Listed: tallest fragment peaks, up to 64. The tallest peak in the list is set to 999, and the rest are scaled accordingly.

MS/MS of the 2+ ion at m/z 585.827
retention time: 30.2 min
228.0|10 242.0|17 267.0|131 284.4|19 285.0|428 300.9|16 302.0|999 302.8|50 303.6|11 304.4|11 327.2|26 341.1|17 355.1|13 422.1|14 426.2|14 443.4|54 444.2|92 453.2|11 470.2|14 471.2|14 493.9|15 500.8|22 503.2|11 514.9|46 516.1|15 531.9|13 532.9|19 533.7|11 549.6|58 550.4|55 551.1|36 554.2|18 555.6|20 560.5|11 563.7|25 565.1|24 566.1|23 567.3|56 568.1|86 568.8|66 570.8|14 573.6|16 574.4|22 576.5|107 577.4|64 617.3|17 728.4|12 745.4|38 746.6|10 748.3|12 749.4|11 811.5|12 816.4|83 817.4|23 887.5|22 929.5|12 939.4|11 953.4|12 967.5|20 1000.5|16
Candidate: VAAIAQNEGLGK (prob. 90%)
Modifications: none; Molecular formula: C50H87N15O17; Theoretical neutral mass: 1169.6404 Da; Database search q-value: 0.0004; Measured neutral mass: 1169.639 Da
Fragment ions: 327.2 [a4]; 500.8 [y10²⁺]; 576.5 [precursor-H2O²⁺]; 745.4 [y7]; 816.4 [y8]; 817.4 [y8 iso1]; 967.5 [b10]

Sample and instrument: The digest was prepared with trypsin. Fragmentation technique: CID. The fragment scans are low resolution (about ±0.5 m/z).